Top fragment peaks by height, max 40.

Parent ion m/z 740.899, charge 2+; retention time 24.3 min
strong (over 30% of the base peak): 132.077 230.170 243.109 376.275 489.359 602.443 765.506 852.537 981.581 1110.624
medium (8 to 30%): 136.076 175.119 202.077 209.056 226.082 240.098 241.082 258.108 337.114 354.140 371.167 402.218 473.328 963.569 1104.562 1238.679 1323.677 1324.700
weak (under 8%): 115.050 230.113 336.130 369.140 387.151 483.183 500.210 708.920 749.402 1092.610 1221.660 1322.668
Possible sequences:
* NQQEESYILK(tmt) (prob. 0.99)
Modifications: a TMT 6/10/11-plex tag on K10
Chemical formula: C62[13C]4H106N15[15N]O22
Calculated monoisotopic mass: 1479.7772 Da
Matched intensity: 76%
Bond coverage: 8 of 9
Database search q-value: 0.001
Measured neutral mass: 1479.783 Da
Matched peaks: 376.275 y1 | 489.359 y2 | 602.443 y3 | 765.506 y4 | 852.537 y5 | 981.581 y6 | 1110.624 y7 | 1238.679 y8 | 243.109 b2 | 371.167 b3 | 500.210 b4 | 963.569 y6-18 | 1092.610 y7-18 | 1221.660 y8-17 | 226.082 b2-17 | 354.140 b3-17 | 483.183 b4-17 | 230.113 internal-QE-28 | 240.098 internal-QE-18 | 258.108 internal-QE | 369.140 internal-QEE-18 | 387.151 internal-QEE | 136.076 imm. Y | 230.170 tag ion

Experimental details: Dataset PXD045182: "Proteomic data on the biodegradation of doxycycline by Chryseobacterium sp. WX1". Source species: Chryseobacterium sp. P567. The sample: strain: WX1; material: cells; time: 24 h; medium: doxycycline degradation medium. Digestion protease: trypsin. The peptide ions were fragmented by HCD; the mass spectrometer was Orbitrap Exploris 480.